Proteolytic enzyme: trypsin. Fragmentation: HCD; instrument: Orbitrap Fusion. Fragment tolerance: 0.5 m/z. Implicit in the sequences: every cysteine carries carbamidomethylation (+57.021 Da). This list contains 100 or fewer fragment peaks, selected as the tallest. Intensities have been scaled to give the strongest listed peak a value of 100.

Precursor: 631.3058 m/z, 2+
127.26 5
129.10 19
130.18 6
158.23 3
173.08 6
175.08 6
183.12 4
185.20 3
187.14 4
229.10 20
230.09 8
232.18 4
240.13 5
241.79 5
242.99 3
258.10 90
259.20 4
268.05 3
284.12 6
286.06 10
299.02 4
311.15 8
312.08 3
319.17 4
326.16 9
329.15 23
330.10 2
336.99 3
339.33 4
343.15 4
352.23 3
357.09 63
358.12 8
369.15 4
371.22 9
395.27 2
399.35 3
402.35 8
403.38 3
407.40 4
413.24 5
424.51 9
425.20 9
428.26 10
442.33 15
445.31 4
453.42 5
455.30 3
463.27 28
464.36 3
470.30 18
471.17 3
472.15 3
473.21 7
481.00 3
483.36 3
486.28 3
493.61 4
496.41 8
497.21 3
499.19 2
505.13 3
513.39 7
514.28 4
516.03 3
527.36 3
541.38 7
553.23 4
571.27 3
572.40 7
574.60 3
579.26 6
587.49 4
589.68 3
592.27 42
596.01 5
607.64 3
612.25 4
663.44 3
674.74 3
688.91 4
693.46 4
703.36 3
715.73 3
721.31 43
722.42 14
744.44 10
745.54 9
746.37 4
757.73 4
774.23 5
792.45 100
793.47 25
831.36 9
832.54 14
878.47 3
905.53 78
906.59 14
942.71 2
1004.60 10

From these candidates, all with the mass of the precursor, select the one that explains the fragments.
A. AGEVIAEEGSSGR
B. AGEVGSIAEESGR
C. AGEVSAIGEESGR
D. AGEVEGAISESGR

Option: A; peptide: AGEVIAEEGSSGR.

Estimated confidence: very strong
Peak labels: 175.08 y1 +R, 232.18 y2 +G, 319.17 y3 +S, 463.27 y5 +GS, 592.27 y6 +E, 721.31 y7 +E, 792.45 y8 +A, 905.53 y9 +I, 1004.60 y10 +V, 129.10 b2 +AG, 258.10 b3 +E, 357.09 b4 +V, 470.30 b5 +I, 541.38 b6 +A, 703.36 y7-H2O, 240.13 b3-H2O, 329.15 a4, 442.33 a5, 358.12 b4 13C, 464.36 y5 13C, 471.17 b5 13C, 722.42 y7 13C, 793.47 y8 13C, 906.59 y9 13C